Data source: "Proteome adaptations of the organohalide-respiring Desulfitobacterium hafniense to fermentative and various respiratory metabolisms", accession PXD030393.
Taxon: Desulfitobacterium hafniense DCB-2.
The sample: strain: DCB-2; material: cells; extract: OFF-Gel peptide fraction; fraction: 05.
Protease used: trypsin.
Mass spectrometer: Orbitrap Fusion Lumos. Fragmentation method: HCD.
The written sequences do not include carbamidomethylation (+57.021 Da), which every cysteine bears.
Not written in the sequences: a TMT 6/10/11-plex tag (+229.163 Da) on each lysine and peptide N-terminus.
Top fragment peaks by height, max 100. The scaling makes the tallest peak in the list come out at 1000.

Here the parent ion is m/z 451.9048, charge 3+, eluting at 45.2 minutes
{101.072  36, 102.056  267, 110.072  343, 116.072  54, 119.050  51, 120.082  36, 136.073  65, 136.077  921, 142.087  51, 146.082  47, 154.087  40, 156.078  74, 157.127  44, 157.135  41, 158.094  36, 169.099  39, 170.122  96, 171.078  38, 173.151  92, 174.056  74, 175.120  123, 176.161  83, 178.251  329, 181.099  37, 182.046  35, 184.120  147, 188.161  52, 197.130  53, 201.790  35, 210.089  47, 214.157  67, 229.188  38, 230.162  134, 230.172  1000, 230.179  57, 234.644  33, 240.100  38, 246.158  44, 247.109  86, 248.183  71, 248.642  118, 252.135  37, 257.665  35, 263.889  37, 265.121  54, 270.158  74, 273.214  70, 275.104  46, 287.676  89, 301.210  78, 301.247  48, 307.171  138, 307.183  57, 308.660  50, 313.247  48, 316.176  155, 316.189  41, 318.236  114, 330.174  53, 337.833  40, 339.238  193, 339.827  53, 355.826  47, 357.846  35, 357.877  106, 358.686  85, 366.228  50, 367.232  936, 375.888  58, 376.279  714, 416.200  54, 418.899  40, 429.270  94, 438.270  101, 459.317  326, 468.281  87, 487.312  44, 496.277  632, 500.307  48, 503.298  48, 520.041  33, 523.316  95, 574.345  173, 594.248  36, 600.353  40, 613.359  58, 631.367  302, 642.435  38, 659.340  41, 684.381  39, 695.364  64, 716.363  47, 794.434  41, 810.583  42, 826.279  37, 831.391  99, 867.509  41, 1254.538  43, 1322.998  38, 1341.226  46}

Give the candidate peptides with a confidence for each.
{"HEYGDM(ox)K": "high, 98%"}

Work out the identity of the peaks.
imm(E) at 102.056 | imm(H) at 110.072 | imm(Y) at 136.077 | b1 2+ at 184.120 | intact tag at 230.172 | b2 2+ at 248.642 | b3 2+ at 330.174 | a1 at 339.238 | b4 2+ at 358.686 | b1 at 367.232 | y1 at 376.279 | b5 2+ at 416.200 | y2-CH4SO at 459.317 | a2 at 468.281 | b2 at 496.277 | y2 at 523.316 | y3-CH4SO at 574.345 | y4-CH4SO at 631.367 | b3 at 659.340 | y4 at 695.364 | b4 at 716.363 | y5-CH4SO at 794.434 | b5 at 831.391

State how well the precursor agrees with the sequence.
The calculated value is m/z 451.9006, and the resulting error is +9.2 ppm.

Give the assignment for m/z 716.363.
m/z: 716.363 | Ion: b4 | Description: the first 4 residues (HEYG), charge 1+

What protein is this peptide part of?
Uroporphyrinogen decarboxylase (URO-D) domain-containing protein (Dhaf_1833, B8FQI5), residues 297 to 303.

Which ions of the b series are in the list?
b1, b2, b3, b4 and b5.